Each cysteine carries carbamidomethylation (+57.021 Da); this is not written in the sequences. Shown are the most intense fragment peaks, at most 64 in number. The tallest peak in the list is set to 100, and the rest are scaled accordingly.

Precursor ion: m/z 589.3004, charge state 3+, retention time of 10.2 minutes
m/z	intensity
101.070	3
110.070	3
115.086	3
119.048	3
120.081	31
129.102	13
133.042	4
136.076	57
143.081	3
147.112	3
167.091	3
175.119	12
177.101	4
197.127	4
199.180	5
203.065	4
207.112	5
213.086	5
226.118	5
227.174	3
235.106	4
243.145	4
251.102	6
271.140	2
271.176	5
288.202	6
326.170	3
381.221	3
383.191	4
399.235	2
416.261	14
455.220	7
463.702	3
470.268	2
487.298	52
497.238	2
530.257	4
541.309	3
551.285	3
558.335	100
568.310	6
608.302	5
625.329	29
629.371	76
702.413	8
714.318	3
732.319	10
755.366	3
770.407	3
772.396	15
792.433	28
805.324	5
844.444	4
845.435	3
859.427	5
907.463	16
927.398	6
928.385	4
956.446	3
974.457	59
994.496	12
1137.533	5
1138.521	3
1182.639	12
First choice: KNPDLGFSDYAAAQLR - 99%
Formula: C78H120N22O25 | Error: -0.1 ppm | Explained intensity: 83% | Cleavages seen: 13 of 15 | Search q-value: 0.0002 | Neutral mass: 1764.879 Da
Matched peaks:
m/z 101.07: imm Q
m/z 115.09: internal AA-CO
m/z 120.08: imm F
m/z 136.08: imm Y
m/z 143.08: internal AA
m/z 175.12: y1
m/z 203.07: internal SD
m/z 207.11: internal FS-CO
m/z 213.09: internal PD
m/z 226.12: b2-NH3
m/z 235.11: internal FS
m/z 243.15: b2
m/z 271.14: internal AAQ
m/z 271.18: y2-NH3
m/z 288.20: y2
m/z 326.17: internal PDL
m/z 383.19: internal PDLG
m/z 399.24: y3-NH3
m/z 416.26: y3
m/z 455.22: b4
m/z 470.27: y4-NH3
m/z 487.30: y4
m/z 530.26: internal PDLGF
m/z 541.31: y5-NH3
m/z 551.29: b5-NH3
m/z 558.34: y5
m/z 568.31: b5
m/z 608.30: b6-NH3
m/z 625.33: b6
m/z 629.37: y6
m/z 755.37: b7-NH3
m/z 772.40: b7
m/z 792.43: y7
m/z 859.43: b8
m/z 907.46: y8
m/z 956.45: b9-H2O
m/z 974.46: b9
m/z 994.50: y9

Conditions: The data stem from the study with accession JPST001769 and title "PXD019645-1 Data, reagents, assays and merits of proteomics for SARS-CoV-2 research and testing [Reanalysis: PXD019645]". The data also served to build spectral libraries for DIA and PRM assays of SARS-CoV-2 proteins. Enzymatic digestion was performed using trypsin. The measurements were made on Orbitrap Fusion Lumos.